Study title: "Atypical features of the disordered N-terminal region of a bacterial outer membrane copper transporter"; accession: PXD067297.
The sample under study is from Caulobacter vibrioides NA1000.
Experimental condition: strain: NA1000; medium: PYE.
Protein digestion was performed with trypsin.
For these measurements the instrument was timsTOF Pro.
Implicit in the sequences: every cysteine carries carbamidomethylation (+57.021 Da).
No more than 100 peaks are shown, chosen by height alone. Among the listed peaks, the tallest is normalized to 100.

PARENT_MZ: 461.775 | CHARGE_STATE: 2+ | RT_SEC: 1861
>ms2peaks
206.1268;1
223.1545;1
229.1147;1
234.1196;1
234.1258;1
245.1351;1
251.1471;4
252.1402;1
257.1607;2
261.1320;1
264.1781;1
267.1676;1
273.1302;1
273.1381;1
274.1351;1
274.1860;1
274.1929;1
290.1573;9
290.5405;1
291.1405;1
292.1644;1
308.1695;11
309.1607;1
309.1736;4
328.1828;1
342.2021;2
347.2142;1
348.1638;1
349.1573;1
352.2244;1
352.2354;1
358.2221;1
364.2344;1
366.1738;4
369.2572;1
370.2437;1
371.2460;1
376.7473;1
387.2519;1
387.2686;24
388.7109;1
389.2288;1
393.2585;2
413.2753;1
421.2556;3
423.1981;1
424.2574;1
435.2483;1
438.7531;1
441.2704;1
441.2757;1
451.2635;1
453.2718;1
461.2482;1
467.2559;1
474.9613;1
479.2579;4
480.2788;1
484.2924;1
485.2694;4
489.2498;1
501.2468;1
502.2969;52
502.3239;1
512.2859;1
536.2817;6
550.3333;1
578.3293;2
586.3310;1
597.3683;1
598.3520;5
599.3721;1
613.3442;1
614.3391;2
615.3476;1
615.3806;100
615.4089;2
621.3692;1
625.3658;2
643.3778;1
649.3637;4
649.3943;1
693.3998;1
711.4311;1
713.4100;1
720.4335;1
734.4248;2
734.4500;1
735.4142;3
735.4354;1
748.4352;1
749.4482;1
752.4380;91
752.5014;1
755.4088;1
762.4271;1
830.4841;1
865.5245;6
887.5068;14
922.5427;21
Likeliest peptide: GLHLDLVR (confidence 0.99)
PTMs: none | Share of listed intensity explained: 86% | Cleavages seen: 7 of 7 | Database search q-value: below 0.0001 | From protein: 5-methyltetrahydropteroyltriglutamate--homocysteine methyltransferase (metE, Q9AAW1) | Position in protein: 279-286 | Species: Caulobacter vibrioides | Precursor neutral mass: 921.535 Da | Residues the ladder does not order: none
Peak identities:
ion	m/z
LH-CO internal	223.1545
LH internal	251.1471
y2-NH3	257.1607
y2	274.1860
b3-H2O	290.1573
b3	308.1695
b3 13C	309.1736
DLV internal	328.1828
LDL internal	342.2021
LHL internal	364.2344
HLD internal	366.1738
y3-H2O	369.2572
y3-NH3	370.2437
y3-NH3 13C	371.2460
y3	387.2686
a4	393.2585
b4	421.2556
y7-H2O²⁺	424.2574
LDLV internal	441.2704
LHLD internal	479.2579
y4-H2O	484.2924
y4-NH3	485.2694
y4	502.2969
b5	536.2817
y5-H2O	597.3683
y5-NH3	598.3520
y5	615.3806
a6	621.3692
b6	649.3637
a7	720.4335
y6-H2O	734.4248
y6-NH3	735.4142
b7	748.4352
y6	752.4380
y7	865.5245
precursor	922.5427